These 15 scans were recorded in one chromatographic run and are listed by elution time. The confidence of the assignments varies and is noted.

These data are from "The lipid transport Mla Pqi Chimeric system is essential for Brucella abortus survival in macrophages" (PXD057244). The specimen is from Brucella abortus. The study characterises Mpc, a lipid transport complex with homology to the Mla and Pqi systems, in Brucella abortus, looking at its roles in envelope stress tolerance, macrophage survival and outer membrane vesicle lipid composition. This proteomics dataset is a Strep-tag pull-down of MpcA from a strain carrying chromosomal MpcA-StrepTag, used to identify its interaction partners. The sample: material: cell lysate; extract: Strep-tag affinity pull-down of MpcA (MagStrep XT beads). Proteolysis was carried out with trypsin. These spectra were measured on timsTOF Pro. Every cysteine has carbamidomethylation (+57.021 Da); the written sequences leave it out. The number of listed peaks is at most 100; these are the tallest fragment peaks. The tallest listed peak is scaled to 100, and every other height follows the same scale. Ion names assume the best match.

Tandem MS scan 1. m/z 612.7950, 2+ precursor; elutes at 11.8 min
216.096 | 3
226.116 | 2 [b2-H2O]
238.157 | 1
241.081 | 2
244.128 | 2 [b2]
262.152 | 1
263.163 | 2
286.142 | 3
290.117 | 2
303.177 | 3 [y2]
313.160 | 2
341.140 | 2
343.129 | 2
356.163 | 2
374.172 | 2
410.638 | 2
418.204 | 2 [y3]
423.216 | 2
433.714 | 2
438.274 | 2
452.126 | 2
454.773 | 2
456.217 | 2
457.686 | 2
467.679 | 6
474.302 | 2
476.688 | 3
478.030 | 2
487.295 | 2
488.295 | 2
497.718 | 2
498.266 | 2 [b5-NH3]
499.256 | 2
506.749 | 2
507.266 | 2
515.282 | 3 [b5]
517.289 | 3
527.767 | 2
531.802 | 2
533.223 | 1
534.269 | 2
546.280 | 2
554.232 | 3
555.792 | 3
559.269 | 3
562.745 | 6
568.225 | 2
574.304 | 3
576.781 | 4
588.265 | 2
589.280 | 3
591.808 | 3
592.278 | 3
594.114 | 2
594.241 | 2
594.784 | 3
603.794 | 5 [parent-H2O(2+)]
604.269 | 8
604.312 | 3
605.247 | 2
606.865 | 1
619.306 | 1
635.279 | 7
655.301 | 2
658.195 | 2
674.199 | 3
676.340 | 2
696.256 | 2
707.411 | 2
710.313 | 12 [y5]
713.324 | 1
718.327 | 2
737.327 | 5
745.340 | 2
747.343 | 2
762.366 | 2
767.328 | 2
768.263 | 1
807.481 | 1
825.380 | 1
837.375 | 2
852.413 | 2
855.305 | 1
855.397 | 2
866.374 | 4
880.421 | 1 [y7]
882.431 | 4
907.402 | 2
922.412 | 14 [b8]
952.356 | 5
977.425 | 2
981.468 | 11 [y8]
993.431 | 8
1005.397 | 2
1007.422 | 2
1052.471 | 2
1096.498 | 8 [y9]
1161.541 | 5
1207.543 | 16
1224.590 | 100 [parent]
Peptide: KDTGIEYDQR (confidence 99%)
Formula: C51H81N15O20 | Explained intensity: 41% | Bonds covered: 6 of 9 | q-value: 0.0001 | Protein match: D-amino acid dehydrogenase (dadA, Q579E2) | Protein positions: 124-133

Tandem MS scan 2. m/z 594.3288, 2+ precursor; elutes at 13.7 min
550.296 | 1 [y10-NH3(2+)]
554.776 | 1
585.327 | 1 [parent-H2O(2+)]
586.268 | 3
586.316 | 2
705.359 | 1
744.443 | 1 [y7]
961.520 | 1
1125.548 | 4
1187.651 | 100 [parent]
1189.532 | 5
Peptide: ARSENSALLAR (confidence 60%); something else (confidence 40%)

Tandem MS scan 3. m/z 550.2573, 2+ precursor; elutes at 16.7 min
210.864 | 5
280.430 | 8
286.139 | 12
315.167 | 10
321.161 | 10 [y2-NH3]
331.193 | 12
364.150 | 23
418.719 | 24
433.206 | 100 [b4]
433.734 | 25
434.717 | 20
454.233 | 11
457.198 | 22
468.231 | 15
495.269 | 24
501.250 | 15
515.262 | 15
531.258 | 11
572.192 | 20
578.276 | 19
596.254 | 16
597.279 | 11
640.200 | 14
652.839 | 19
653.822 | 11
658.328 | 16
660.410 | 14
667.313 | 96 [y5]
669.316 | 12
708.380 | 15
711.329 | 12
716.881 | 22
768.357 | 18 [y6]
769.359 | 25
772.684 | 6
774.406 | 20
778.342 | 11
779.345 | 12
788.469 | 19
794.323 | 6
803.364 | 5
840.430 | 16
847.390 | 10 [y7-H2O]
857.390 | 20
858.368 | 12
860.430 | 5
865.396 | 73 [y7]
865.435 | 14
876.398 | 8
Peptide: AYPTAEEYR (confidence 90%)
Formula: C49H70N12O17 | Explained intensity: 33% | Bonds covered: 3 of 8 | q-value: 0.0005 | Protein match: Hypothetical amino-acid ABC transporter, periplasmic binding protein protein (BruAb1_0874, Q57DP4) | Protein positions: 162-170

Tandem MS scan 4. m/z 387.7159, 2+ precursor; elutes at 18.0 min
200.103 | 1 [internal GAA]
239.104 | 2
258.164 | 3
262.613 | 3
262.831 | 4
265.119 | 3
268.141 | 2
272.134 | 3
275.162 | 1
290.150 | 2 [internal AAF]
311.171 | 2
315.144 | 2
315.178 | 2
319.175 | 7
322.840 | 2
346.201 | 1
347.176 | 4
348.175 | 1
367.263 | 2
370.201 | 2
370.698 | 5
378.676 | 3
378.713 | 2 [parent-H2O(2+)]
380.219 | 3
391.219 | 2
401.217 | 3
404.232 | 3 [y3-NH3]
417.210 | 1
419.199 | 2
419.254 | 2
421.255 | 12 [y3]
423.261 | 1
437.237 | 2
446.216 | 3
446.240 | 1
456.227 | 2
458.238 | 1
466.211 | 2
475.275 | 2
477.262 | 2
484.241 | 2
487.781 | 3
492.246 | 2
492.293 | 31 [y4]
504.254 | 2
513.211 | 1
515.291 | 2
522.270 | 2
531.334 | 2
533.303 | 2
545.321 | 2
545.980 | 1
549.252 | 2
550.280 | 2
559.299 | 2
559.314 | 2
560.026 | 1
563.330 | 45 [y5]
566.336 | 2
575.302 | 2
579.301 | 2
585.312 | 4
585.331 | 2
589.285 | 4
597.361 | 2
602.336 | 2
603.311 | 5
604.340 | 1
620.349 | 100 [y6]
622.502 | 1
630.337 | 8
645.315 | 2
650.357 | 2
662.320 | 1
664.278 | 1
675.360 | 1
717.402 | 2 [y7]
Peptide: GPGAAFVR (confidence 99%)
Formula: C35H55N11O9 | Explained intensity: 56% | Bonds covered: 5 of 7 | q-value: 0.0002 | Protein match: Biopolymer transport protein ExbB (exbB, Q57BL1) | Protein positions: 146-153

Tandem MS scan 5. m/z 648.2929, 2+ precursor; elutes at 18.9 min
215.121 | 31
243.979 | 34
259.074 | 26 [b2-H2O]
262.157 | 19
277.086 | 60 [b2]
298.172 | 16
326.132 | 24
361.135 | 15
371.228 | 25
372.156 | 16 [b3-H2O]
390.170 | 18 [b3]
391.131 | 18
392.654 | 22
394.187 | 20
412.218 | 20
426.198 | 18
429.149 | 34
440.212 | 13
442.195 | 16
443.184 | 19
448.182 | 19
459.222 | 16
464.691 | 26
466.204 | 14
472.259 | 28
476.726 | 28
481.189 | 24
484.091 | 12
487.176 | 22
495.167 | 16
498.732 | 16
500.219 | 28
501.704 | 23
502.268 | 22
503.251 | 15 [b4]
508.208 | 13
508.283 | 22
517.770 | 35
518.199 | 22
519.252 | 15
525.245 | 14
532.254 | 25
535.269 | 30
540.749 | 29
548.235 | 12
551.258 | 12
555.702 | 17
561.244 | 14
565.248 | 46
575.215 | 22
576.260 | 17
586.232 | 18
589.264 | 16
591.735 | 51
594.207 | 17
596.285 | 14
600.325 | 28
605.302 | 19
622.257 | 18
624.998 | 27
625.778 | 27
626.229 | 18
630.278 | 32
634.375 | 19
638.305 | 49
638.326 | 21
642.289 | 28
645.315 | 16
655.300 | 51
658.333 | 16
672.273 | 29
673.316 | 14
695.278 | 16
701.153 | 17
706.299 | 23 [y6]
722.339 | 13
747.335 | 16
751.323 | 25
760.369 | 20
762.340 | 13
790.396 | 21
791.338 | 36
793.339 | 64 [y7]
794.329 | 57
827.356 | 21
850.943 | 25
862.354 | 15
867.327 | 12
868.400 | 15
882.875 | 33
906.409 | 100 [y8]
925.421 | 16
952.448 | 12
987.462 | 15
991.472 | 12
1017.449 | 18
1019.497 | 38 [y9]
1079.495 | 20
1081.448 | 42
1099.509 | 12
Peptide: EM(ox)ILSDTEEGR (confidence 90%)
Formula: C51H86N14O23S | Explained intensity: 15% | Bonds covered: 4 of 10 | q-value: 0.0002 | Protein match: Pyruvate, phosphate dikinase (ppdK, Q57EM2) | Protein positions: 590-600

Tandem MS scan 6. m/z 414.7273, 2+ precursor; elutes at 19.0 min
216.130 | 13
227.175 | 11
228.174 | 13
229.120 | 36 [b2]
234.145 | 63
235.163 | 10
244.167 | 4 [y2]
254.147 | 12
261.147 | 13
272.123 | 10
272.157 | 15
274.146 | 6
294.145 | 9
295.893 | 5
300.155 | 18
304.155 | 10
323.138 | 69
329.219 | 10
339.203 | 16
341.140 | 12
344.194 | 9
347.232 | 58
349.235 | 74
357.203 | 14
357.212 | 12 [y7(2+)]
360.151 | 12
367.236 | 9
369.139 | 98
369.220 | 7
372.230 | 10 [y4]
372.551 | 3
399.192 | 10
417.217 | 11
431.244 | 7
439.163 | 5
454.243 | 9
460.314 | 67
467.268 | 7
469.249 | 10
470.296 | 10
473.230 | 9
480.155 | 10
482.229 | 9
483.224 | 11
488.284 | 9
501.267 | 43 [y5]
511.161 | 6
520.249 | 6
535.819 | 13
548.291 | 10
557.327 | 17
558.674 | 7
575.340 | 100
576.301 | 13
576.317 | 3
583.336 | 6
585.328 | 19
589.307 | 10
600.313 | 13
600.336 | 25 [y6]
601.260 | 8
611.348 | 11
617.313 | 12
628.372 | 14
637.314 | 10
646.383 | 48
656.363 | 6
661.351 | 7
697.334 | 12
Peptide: DLVEGAPK (confidence 90%)
Formula: C36H61N9O13 | Explained intensity: 10% | Bonds covered: 5 of 7 | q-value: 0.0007 | Protein match: Large ribosomal subunit protein bL12 (rplL, P0A470) | Protein positions: 89-96

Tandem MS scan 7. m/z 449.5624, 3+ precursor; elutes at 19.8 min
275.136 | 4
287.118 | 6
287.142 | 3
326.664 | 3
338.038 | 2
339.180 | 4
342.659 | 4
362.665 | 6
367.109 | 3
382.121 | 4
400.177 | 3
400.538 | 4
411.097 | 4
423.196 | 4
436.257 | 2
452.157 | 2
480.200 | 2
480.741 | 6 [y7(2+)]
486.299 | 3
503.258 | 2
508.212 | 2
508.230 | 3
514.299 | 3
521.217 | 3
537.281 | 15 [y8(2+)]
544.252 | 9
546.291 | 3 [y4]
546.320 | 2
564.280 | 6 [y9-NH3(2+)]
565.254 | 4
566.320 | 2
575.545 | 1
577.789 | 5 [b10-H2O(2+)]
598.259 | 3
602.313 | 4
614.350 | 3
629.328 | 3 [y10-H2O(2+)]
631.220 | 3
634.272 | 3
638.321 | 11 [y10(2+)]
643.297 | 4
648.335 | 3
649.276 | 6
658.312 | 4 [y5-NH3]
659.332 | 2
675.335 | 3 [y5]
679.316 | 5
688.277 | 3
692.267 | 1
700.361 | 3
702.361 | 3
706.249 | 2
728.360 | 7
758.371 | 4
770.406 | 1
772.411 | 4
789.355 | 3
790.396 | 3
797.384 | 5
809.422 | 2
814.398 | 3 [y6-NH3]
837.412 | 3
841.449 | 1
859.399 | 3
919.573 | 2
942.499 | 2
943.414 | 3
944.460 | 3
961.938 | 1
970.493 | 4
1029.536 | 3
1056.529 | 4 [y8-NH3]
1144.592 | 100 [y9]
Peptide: AMAIEREEIER (confidence 99%)
Formula: C55H95N17O20S | Explained intensity: 45% | Bonds covered: 6 of 10 | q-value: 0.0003 | Protein match: DNA-directed RNA polymerase subunit beta (rpoB, Q57CP8) | Protein positions: 954-964

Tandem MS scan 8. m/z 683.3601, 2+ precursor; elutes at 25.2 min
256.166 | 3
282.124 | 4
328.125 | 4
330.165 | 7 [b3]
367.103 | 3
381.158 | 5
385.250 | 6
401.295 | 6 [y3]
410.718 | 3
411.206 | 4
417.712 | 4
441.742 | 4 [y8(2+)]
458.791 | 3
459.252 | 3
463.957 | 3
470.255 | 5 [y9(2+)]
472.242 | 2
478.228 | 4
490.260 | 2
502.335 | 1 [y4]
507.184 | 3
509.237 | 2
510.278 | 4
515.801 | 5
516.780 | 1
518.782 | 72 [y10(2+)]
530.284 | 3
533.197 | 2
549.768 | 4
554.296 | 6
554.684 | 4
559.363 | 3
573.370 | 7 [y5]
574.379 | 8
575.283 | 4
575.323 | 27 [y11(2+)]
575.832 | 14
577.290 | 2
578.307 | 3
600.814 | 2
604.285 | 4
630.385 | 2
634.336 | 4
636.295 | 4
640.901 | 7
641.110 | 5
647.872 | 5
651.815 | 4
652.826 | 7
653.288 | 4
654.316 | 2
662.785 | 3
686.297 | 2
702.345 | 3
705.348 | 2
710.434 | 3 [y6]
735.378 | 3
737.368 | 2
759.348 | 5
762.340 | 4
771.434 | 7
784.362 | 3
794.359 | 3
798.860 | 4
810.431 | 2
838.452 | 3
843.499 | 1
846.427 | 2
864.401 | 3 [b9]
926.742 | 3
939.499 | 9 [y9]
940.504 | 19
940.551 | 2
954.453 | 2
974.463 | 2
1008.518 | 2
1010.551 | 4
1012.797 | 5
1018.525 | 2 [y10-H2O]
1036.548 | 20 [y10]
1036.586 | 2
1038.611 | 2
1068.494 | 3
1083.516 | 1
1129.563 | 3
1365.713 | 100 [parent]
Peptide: TDLPGGDHATLIR (confidence 99%)
Formula: C58H96N18O20 | Explained intensity: 50% | Bonds covered: 8 of 12 | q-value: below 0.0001 | Protein match: Metallo-beta-lactamase family protein (BruAb1_1508, Q57BZ8) | Protein positions: 165-177

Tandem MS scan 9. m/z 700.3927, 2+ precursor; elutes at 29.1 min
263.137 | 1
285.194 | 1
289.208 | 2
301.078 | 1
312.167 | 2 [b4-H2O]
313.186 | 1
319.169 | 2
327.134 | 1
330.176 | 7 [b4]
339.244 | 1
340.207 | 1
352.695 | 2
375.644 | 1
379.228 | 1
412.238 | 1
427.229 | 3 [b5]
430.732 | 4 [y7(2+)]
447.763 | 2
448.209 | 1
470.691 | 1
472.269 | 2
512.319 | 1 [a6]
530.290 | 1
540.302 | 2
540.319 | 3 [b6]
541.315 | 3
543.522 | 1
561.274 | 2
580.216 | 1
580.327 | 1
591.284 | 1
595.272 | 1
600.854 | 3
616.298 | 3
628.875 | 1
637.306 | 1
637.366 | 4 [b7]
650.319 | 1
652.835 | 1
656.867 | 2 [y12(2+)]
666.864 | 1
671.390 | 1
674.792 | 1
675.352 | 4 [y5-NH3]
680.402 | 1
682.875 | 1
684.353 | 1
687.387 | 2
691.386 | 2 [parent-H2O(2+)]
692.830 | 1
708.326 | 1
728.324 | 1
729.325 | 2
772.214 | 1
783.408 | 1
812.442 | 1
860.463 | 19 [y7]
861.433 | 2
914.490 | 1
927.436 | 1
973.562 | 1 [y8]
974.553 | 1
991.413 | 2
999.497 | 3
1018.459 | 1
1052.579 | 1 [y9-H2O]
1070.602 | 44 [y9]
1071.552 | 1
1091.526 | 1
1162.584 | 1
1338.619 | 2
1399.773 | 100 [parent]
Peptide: SGGKPLPAQEFLR (confidence 90%)
Formula: C63H102N18O18 | Explained intensity: 71% | Bonds covered: 5 of 12 | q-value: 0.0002 | Protein match: Methionyl-tRNA formyltransferase (fmt, Q576T0) | Protein positions: 286-298

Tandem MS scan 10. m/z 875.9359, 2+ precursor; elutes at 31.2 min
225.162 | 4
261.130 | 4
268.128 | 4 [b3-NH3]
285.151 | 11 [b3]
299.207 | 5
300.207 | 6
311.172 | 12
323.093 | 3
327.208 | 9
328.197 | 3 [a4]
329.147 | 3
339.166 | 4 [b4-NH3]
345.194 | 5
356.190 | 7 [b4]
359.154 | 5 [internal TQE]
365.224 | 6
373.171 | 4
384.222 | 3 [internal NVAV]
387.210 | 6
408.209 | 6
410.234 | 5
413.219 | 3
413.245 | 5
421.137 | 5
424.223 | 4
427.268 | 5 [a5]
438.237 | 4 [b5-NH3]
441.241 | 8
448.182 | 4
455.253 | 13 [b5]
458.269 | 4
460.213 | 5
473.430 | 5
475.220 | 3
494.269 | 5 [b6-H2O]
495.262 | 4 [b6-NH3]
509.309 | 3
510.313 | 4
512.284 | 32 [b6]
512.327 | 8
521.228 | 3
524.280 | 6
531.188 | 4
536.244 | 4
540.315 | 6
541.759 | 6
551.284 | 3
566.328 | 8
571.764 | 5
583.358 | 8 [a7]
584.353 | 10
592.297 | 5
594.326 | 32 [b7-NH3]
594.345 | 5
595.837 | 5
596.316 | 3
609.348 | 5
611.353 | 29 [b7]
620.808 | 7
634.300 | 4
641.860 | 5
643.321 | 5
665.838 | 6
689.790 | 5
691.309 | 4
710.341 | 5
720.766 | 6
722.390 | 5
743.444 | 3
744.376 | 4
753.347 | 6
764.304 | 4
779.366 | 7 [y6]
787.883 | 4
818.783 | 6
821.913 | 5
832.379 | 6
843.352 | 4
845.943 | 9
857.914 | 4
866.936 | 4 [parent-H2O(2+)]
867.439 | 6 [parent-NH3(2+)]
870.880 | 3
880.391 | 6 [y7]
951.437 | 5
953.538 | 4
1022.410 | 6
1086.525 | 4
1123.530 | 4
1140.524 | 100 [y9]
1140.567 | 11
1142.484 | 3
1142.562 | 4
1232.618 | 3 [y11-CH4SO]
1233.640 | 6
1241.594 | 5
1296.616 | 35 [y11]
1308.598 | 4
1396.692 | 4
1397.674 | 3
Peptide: ANVAVGVPYTQEM(ox)IDK (confidence 90%)
Formula: C76H123N19O26S | Explained intensity: 46% | Bonds covered: 7 of 15 | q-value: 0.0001 | Protein match: CcoO, cytochrome c oxidase, cbb3-type, subunit II (ccoO, Q57EZ8) | Protein positions: 162-177

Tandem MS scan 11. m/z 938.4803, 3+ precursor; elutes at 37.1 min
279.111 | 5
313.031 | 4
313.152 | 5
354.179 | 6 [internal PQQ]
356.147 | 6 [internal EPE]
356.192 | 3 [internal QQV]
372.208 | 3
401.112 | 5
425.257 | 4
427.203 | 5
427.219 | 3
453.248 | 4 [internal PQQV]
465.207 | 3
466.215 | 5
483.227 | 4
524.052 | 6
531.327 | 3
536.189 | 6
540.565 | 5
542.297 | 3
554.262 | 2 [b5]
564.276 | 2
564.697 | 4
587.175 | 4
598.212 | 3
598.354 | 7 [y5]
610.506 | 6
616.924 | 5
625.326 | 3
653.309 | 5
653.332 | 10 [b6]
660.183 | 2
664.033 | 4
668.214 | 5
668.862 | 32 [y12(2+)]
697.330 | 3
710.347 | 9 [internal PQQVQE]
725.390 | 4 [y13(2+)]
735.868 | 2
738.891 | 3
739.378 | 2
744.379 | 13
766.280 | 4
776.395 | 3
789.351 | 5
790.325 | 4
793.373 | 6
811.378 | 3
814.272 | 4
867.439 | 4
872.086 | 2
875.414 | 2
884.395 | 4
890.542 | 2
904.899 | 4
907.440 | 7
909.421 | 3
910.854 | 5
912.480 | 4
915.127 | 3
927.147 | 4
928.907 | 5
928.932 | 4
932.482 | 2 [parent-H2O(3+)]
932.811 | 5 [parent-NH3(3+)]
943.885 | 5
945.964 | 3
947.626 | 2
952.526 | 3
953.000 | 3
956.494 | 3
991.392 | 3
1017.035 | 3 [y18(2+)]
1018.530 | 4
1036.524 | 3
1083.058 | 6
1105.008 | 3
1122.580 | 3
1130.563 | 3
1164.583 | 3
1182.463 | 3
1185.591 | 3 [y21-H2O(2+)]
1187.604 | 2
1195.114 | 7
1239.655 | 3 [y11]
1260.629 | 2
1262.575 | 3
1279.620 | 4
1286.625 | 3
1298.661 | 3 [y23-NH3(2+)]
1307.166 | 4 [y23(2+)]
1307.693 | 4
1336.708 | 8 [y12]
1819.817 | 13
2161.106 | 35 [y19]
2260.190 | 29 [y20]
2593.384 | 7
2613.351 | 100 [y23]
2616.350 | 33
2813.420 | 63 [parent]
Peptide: AEPQQVQEPEEVIPDVVEAQKPEPK (confidence 90%)
Formula: C123H197N31O44 | Explained intensity: 49% | Bonds covered: 8 of 24 | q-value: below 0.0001 | Protein match: TonB-dependent receptor (BruAb1_1655, Q57BK9) | Protein positions: 111-135

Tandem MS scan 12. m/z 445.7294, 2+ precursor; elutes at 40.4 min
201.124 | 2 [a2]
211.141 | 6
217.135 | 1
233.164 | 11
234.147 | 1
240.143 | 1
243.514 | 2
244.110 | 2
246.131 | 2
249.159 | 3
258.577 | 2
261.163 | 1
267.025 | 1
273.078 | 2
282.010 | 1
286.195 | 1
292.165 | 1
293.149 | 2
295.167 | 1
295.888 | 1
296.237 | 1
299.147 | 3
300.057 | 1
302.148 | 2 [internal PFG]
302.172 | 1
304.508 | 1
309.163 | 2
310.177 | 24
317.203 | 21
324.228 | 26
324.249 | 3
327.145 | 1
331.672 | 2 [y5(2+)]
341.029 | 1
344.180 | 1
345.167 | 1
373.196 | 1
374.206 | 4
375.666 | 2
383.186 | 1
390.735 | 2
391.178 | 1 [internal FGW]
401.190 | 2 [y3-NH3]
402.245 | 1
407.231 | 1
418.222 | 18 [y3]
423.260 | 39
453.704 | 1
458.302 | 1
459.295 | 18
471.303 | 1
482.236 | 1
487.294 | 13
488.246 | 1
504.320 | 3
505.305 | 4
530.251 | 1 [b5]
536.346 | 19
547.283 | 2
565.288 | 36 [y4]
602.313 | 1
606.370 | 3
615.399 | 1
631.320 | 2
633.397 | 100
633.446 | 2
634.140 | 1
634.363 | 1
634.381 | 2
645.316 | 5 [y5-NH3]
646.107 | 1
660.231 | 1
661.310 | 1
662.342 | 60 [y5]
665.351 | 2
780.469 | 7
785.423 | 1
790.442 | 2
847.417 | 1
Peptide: DLPFGWR (confidence 90%)
Formula: C43H59N11O10 | Explained intensity: 25% | Bonds covered: 4 of 6 | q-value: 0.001 | Protein match: Conserved domain protein (BruAb1_0396, Q57EZ1) | Protein positions: 302-308

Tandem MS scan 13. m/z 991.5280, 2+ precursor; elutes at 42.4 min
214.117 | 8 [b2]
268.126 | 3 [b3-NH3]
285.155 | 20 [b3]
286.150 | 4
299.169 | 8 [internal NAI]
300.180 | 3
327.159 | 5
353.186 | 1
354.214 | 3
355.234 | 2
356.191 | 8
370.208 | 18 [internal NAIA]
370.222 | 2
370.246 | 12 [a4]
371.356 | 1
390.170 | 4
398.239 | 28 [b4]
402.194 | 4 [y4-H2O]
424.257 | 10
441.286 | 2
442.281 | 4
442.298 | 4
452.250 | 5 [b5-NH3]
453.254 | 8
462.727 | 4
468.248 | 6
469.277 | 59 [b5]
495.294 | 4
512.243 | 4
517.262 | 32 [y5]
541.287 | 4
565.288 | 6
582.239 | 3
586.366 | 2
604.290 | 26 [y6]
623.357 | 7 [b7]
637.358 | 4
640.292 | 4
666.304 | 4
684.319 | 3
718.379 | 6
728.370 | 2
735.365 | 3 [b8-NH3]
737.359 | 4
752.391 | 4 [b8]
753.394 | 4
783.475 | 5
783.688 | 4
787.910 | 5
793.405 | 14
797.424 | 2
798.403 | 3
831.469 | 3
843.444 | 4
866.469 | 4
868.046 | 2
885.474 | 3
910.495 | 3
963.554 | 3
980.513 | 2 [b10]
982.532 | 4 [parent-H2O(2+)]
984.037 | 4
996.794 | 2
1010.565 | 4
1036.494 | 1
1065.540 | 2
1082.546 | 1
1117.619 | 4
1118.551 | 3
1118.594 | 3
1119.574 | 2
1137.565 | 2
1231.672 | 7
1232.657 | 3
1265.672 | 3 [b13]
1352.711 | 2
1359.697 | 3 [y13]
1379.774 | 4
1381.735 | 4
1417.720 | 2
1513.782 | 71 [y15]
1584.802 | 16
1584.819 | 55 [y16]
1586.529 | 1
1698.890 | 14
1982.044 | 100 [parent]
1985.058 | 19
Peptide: VNAIAPGEIDTAILSPGTDK (confidence 99%)
Formula: C86H144N22O31 | Explained intensity: 63% | Bonds covered: 10 of 19 | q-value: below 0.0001 | Protein match: Oxidoreductase, short chain dehydrogenase/reductase family (BruAb1_0113, Q57FQ5) | Protein positions: 205-224

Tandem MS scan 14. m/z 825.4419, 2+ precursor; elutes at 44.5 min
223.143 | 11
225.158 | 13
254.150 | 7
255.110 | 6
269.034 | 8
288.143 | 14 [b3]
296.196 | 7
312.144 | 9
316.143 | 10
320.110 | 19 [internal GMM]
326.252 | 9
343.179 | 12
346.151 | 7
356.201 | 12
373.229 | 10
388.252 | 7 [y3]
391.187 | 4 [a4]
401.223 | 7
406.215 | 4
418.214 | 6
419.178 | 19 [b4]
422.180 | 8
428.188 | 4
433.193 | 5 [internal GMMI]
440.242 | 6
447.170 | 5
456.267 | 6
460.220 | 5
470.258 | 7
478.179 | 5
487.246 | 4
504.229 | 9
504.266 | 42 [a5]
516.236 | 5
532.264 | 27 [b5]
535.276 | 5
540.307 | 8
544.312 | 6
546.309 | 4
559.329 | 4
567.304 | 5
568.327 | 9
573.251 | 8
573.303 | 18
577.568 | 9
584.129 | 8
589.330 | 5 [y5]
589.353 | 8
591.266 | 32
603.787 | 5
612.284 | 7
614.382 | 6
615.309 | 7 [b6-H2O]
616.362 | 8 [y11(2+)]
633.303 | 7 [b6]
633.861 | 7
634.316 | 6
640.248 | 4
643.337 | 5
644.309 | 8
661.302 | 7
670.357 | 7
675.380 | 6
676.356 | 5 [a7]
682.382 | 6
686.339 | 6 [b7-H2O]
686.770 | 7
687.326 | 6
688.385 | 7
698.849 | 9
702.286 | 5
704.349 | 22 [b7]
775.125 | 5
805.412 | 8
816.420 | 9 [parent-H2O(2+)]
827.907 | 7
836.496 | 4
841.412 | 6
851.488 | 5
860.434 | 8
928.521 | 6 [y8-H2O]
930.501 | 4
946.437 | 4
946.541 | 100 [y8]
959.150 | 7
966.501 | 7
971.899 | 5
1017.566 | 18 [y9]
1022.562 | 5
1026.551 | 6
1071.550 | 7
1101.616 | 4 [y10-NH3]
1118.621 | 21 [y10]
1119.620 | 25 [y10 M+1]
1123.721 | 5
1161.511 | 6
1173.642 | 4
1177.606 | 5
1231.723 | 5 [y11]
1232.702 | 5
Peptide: VGMMITAPFLSNQIK (confidence 99%)
Formula: C74H124N18O20S2 | Explained intensity: 41% | Bonds covered: 7 of 14 | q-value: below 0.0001 | Protein match: Putative binding protein BruAb2_0484 (BruAb2_0484, Q578M8) | Protein positions: 257-271

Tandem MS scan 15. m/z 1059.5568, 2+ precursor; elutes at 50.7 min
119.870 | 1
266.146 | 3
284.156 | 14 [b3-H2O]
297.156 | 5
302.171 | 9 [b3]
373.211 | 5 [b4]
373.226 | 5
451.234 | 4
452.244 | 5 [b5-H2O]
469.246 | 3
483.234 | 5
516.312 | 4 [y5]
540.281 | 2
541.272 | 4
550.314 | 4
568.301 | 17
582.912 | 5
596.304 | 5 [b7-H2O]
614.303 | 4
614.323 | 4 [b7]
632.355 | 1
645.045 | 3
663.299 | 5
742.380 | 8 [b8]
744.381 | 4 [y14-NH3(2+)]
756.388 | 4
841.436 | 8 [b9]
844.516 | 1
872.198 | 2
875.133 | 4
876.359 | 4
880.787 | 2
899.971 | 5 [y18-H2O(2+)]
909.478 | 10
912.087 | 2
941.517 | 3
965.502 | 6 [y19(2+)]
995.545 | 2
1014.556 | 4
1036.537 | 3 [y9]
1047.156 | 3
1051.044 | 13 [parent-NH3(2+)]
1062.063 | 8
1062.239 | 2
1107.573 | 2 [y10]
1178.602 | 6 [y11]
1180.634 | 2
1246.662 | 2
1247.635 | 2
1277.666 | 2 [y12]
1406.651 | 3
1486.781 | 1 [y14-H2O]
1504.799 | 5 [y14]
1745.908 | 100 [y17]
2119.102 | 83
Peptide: TSLAPGSQVVAAYLEDAGLQK (confidence 99%)
Formula: C93H152N24O32 | Explained intensity: 50% | Bonds covered: 10 of 20 | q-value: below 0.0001 | Protein match: Aconitate hydratase (acnA, Q57FS8) | Protein positions: 468-488